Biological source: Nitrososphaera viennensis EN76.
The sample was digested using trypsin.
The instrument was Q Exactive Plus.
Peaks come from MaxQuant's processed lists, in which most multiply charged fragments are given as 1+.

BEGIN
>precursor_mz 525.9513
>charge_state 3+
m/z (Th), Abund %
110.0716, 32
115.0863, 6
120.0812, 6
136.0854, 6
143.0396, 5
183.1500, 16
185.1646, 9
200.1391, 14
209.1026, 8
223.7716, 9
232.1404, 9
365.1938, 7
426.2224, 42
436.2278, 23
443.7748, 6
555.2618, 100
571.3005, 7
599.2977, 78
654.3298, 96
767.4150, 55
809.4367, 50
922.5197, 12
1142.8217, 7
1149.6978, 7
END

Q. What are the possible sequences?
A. NIHAYPILVEGHGR [near certain]

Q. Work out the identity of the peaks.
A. immonium H 110.0716, a2 200.1391, int HA 209.1026, y2 232.1404, b3 365.1938, y4 426.2224, b4 436.2278, y5 555.2618, a5 571.3005, b5 599.2977, y6 654.3298, y7 767.4150, b7 809.4367, b8 922.5197

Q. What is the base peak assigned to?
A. m/z 555.2618 corresponds to y5, i.e. the last 5 residues (EGHGR), charge 1+.

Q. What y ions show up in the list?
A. y2, y4, y5, y6 and y7.

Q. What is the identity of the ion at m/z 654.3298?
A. m/z 654.3298 is assigned as y6, that is, the last 6 residues (VEGHGR), charge 1+.

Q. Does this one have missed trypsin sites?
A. No, none.